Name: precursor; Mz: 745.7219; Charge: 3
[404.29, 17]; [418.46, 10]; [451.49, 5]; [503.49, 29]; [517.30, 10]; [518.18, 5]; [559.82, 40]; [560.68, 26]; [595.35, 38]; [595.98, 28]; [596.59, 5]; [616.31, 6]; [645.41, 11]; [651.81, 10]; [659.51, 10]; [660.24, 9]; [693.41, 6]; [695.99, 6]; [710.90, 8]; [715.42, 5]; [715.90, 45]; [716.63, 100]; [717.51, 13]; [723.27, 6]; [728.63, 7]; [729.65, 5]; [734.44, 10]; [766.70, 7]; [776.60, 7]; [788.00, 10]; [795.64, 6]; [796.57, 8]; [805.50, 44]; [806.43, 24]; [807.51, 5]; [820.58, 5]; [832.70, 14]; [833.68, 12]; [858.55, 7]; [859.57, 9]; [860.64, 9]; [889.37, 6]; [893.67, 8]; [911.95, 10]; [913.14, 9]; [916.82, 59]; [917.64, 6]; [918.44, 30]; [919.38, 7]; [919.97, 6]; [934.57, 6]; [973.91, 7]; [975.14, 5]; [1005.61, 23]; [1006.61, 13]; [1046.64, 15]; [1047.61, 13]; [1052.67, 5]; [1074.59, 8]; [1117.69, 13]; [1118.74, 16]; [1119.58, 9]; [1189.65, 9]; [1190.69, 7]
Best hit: [TMTpro]-IGPNDGFLAQLC[Carbamidomethyl]QLNDR (confident, 99%)
Explained intensity: 49% | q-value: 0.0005 | Protein's organism: Mus musculus | Cleavage: one end was not made by the enzyme | Stretches of unproven order: G2-P3, N4-G6, N15-R17
Interpreted peaks: y3+ 404.29; b1+ 418.46; b7++ 503.49; y4+ 517.30; b9++ 595.35; y5+ 645.41; b10++ 659.51; b11++ 715.90; y6+ 805.50; y6+ 13C 806.43; y14++ 832.70; b6+ 858.55; b14++ 916.82; y7+ 918.44; y7+ 13C 919.38; b7+ 1005.61; b7+ 13C 1006.61; y8+ 1046.64; y9+ 1117.69; b8+ 1118.74; b8+ 13C 1119.58; b9+ 1189.65; b9+ 13C 1190.69

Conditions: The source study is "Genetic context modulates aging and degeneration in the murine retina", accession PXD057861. In terms of species, the sample is from Mus musculus. Recorded for this sample: material: retina; mixed conditions: nine mouse strains at 4, 12 and 18 months, both sexes, plus pooled carrier channel. Digestion was done with trypsin. MS instrument: Orbitrap Eclipse | fragmentation: CID. Fragment masses are of low resolution, good to about 0.5 m/z.